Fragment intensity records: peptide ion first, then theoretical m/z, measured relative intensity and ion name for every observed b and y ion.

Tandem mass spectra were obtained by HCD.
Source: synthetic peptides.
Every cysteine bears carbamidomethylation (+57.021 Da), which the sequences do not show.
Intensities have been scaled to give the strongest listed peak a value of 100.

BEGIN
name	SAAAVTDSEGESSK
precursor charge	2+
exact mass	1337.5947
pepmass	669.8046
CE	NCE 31
m/z       Int. [%]  label
-----------------------------
147.1128  2         y(1)
159.0764  35        b(2)
230.1135  60        b(3)
234.1448  3         y(2)
301.1506  56        b(4)
321.1768  10        y(3)
400.2191  12        b(5)
450.2195  2         y(4)
470.1987  1         y(9)²⁺
501.2667  1         b(6)
507.2409  10        y(5)
519.7329  2         y(10)²⁺
636.2835  4         y(6)
723.3156  17        y(7)
838.3425  23        y(8)
939.3901  100       y(9)
1038.4586 36        y(10)
1109.4957 19        y(11)
1180.5328 9         y(12)
END

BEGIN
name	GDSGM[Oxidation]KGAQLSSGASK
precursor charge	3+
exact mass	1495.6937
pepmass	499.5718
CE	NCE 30
m/z       Int. [%]  label
-----------------------------
147.1128  33        y(1)
173.0557  35        b(2)
234.1448  16        y(2)
362.2034  18        y(4)
449.2354  36        y(5)
536.2675  100       y(6)
619.3139  43        y(13)²⁺
649.3515  47        y(7)
662.8299  61        y(14)²⁺
848.3567  22        b(9)
905.4687  22        y(10)
END

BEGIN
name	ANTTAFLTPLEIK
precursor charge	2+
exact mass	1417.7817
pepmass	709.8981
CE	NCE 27
m/z       Int. [%]  label
-----------------------------
147.1128  6         y(1)
186.0873  25        b(2)
260.1969  12        y(2)
287.1350  17        b(3)
388.1827  6         b(4)
389.2395  5         y(3)
459.2198  9         b(5)
480.7919  1         y(8)²⁺
502.3235  1         y(4)
566.8342  1         y(10)²⁺
599.3763  54        y(5)
606.2882  5         b(6)
617.3581  2         y(11)²⁺
700.4240  59        y(6)
719.3723  3         b(7)
813.5081  51        y(7)
820.4199  3         b(8)
960.5764  100       y(8)
1031.6135 60        y(9)
1132.6613 31        y(10)
1159.5994 1         b(11)
1233.7089 15        y(11)
END

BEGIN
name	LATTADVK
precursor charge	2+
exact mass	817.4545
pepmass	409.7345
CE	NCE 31
m/z       Int. [%]  label
-----------------------------
147.1128  43        y(1)
185.1284  41        b(2)
246.1812  58        y(2)
361.2082  8         y(3)
387.2238  10        b(4)
432.2453  19        y(4)
533.2930  29        y(5)
634.3406  100       y(6)
705.3777  54        y(7)
END

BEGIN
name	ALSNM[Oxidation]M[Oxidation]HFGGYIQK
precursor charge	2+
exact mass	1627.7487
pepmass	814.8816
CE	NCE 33
m/z       Int. [%]  label
-----------------------------
147.1128  99        y(1)
185.1284  56        b(2)
275.1714  100       y(2)
388.2554  30        y(3)
551.3188  18        y(4)
665.3617  43        y(6)
812.4301  48        y(7)
949.4890  40        y(8)
END

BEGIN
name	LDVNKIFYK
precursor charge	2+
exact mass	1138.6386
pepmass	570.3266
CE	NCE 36
m/z       Int. [%]  label
-----------------------------
147.1128  64        y(1)
229.1183  73        b(2)
310.1761  61        y(2)
328.1867  8         b(3)
342.2080  12        b(6)²⁺
349.7154  1         y(5)²⁺
406.7369  16        y(6)²⁺
442.2296  7         b(4)
456.2711  22        y(7)²⁺
457.2445  85        y(3)
513.7845  30        y(8)²⁺
570.3246  100       b(5)
570.3286  100       y(4)
683.4086  21        b(6)
698.4236  34        y(5)
812.4665  69        y(6)
830.4771  14        b(7)
911.5349  38        y(7)
993.5404  2         b(8)
1026.5619 32        y(8)
END